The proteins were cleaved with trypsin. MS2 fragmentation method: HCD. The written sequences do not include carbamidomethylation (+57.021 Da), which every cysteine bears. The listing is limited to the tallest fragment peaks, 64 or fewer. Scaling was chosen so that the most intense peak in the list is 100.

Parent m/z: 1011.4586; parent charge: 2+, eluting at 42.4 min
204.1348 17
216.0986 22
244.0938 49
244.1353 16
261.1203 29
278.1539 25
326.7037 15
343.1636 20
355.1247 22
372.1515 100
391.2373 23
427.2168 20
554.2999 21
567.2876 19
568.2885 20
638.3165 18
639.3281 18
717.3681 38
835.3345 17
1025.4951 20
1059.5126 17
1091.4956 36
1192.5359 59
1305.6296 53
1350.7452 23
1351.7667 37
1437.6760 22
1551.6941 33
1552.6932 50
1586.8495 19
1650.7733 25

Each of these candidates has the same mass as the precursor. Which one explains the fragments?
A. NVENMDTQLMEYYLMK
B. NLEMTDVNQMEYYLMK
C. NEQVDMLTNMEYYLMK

C.

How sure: confident, 99%
Interpreted peaks:
372.1515,b3
1192.5359,y9
1305.6296,y10
1552.6932,y12 13C
244.0938,b2
717.3681,y5
1091.4956,y8
1551.6941,y12
1650.7733,y13
278.1539,y2
391.2373,y3
216.0986,a2
355.1247,b3-17
554.2999,y4
343.1636,int. QVD